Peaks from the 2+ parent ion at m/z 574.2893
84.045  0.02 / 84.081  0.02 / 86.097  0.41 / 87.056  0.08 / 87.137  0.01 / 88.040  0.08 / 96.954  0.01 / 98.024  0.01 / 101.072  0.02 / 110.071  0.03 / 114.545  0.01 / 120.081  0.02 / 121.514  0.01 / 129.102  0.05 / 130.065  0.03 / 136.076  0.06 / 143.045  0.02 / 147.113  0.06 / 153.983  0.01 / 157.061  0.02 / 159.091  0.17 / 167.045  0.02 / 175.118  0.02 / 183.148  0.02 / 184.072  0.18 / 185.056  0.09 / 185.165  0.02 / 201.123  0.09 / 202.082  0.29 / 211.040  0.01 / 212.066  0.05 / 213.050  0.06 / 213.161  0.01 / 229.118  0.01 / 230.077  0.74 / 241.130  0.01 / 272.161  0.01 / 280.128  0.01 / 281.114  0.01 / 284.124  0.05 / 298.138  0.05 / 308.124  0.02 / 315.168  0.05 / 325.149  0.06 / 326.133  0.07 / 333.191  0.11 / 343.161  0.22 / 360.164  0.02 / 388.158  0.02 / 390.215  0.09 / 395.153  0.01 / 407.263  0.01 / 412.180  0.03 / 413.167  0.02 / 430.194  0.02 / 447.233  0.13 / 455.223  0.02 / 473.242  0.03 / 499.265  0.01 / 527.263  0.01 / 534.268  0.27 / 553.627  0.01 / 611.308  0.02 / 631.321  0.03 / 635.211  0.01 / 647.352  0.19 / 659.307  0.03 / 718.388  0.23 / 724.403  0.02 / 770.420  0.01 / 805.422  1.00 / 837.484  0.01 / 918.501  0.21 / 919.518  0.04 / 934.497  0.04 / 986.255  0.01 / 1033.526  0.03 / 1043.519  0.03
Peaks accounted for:
147.113,y1
333.191,y2
390.215,y3
447.233,y4
534.268,y5
647.352,y6
718.388,y7
805.422,y8
918.501,y9
1033.526,y10
230.077,b2
343.161,b3
430.194,b4
129.102,y1-18
212.066,b2-18
213.050,b2-17
325.149,b3-18
326.133,b3-17
412.180,b4-18
413.167,b4-17
87.056,a1
202.082,a2
315.168,a3
201.123,internal IS
229.118,internal DI
272.161,internal ISA
84.081,imm(K-17)
86.097,imm(L/I)
88.040,imm(D)
159.091,imm(W)
Plausible peptides:
  NDISALSGGWK - 99%
PTMs: none
Molecular formula: C50H78N14O17
Precursor error: -2.5 ppm
Bond coverage: 10 of 10
Source protein: Elongation factor 3 (SMACR_03040, A0A8S8ZNZ7)
Taxon: Sordaria macrospora
Precursor neutral mass: 1146.564 Da
Residues the ladder does not order: none

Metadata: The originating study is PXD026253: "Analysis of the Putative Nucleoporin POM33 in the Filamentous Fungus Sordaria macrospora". This sample is of Sordaria macrospora origin. The sample: material: mycelium; medium: biomalt maize medium (BMM), liquid; time: 3 days growth; extract: anti-TagRFP-T pulldown, in-gel tryptic digest. The protein sample was treated with trypsin for digestion. Instrument: Q Exactive HF. Peaks come from MaxQuant's processed lists, in which most multiply charged fragments are given as 1+.